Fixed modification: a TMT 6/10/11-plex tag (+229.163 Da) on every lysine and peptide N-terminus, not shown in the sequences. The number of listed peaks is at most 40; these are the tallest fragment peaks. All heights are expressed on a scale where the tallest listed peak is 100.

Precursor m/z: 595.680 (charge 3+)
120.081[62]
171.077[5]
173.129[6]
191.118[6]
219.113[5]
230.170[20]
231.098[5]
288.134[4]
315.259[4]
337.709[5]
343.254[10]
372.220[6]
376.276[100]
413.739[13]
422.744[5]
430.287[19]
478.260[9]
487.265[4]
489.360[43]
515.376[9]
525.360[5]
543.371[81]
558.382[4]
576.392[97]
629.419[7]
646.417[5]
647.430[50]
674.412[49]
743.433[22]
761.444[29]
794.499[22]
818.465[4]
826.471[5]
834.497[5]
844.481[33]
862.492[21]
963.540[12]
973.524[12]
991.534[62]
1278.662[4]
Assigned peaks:
120.081  imm F
191.118  int. FA-CO
219.113  int. FA
230.170  cleaved tag
231.098  int. TE
315.259  a1+
343.254  b1+
376.276  y1+
430.287  b2+
489.360  y2+
515.376  a3+
525.360  b3-H2O+
543.371  b3+
558.382  y3-H2O+
576.392  y3+
629.419  y4-H2O+
646.417  a4+
647.430  y4+
674.412  b4+
743.433  b5-H2O+
761.444  b5+
794.499  y5+
834.497  a6+
844.481  b6-H2O+
862.492  b6+
963.540  a7+
973.524  b7-H2O+
991.534  b7+
1278.662  b10-H2O+
Likeliest peptide: LSLMSTEFASIK - 99%
Modifications: only the fixed ones; Theoretical neutral mass: 1784.0160 Da; Intensity explained: 92%; Backbone bonds with an ion: 11 of 11; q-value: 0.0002; Protein's organism: Drosophila melanogaster; Observed mass: 1784.018 Da; Order taken from the database: none

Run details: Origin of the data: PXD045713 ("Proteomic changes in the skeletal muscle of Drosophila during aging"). Species: Drosophila melanogaster. Digestion of the proteins employed trypsin. Fragmentation: HCD; instrument: Orbitrap Fusion.